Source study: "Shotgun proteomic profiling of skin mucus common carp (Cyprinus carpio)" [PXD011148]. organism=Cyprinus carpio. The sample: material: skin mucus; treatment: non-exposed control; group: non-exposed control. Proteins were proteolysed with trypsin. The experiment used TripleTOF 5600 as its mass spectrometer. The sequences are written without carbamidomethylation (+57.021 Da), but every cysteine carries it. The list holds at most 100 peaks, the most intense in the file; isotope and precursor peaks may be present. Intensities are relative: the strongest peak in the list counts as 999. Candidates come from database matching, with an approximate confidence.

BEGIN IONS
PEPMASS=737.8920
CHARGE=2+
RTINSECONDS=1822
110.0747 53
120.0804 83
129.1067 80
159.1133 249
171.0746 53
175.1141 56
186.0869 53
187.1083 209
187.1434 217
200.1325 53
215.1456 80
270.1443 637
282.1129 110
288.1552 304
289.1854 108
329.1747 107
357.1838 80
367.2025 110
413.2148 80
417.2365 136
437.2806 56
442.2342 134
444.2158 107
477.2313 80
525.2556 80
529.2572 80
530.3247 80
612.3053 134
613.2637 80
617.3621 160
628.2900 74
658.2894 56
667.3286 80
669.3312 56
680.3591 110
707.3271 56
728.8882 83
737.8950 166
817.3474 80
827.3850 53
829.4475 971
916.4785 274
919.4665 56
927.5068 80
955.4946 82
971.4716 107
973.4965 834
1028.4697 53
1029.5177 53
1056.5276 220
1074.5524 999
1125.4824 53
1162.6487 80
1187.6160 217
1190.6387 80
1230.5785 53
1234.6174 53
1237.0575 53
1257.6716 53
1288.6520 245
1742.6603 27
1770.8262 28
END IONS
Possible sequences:
1) SVTLTGSPDSIQAAK: very high, 99%
Molecular formula: C62H107N17O24 | Precursor neutral mass: 1473.769 Da
Fragment matches: 159.1133 [a(2)], 187.1083 [b(2)], 270.1443 [b(3)-H2O], 288.1552 [b(3)], 289.1854 [y(3)], 529.2572 [y(11)-NH3++], 530.3247 [y(5)], 617.3621 [y(6)], 728.8882 [parent-H2O++], 737.8950 [parent++], 829.4475 [y(8)], 916.4785 [y(9)], 955.4946 [y(10)-H2O], 973.4965 [y(10)], 1056.5276 [y(11)-H2O], 1074.5524 [y(11)], 1187.6160 [y(12)], 1288.6520 [y(13)]